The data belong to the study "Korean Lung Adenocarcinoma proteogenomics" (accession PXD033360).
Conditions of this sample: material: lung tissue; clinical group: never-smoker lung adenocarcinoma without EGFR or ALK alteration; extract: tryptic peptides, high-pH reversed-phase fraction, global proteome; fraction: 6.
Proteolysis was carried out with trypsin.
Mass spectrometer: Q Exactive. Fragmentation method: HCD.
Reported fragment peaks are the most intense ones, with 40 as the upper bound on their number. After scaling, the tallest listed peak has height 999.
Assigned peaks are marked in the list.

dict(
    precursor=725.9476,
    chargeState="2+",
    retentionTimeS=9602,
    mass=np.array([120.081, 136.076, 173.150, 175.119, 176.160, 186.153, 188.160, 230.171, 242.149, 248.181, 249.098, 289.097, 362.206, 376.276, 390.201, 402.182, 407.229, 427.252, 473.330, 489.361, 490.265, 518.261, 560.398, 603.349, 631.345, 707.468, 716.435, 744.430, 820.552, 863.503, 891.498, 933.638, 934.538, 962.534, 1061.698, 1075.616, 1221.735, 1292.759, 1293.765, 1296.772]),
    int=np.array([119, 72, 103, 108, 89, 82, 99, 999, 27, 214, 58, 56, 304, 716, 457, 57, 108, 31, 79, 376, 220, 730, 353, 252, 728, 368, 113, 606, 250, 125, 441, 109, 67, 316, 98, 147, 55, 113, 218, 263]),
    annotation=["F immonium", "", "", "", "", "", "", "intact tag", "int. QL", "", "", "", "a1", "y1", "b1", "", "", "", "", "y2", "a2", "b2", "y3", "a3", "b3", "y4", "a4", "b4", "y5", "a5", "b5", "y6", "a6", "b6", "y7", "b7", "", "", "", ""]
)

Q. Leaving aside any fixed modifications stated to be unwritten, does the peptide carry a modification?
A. Yes, the following: a TMT 6/10/11-plex tag on the N-terminus, carbamidomethylation on C1 and a TMT 6/10/11-plex tag on K8.

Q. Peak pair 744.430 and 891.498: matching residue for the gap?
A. Subtraction gives 147.068, which matches the residue mass of phenylalanine (F) (147.068).

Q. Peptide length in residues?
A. Its length is 8 residues.

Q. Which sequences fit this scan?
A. [TMT6plex]-C[Carbamidomethyl]QLLFALK[TMT6plex]
Probability: 0.99

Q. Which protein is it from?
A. Tudor-interacting repair regulator protein (NUDT16L1, Q9BRJ7), residues 171 to 178.

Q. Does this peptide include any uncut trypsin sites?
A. Zero.